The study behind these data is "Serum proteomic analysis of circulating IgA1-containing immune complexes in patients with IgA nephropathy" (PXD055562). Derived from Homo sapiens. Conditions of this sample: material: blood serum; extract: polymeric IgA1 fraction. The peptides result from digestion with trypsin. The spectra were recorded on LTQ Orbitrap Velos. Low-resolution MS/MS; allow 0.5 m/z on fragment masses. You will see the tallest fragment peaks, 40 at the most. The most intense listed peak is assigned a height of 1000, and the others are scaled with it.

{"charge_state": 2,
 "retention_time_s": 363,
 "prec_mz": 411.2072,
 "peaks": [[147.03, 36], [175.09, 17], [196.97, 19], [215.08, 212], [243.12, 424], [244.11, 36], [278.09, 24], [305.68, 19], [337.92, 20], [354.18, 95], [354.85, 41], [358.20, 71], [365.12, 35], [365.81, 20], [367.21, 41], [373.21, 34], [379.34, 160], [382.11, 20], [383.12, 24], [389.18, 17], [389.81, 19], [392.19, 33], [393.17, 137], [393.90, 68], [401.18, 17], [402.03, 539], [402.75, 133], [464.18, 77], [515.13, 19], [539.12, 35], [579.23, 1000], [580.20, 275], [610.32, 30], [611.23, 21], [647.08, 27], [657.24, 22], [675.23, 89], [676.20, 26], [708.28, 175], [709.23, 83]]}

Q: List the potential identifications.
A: LEDM[+15.9949]GLK
Confidence: good, 95%
Runners-up: none in contention

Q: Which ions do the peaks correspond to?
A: 147.03 (y1), 215.08 (a2), 243.12 (b2), 354.85 (y6 2+), 358.20 (b3), 402.03 (parent-H2O 2+), 464.18 (y4), 579.23 (y5), 580.20 (y5 13C), 657.24 (b6-H2O), 675.23 (b6), 676.20 (b6 13C), 708.28 (y6), 709.23 (y6 13C)

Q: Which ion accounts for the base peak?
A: m/z 579.23 = y5; the last 5 residues (DMGLK), charge 1+.

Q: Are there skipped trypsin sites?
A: No missed sites.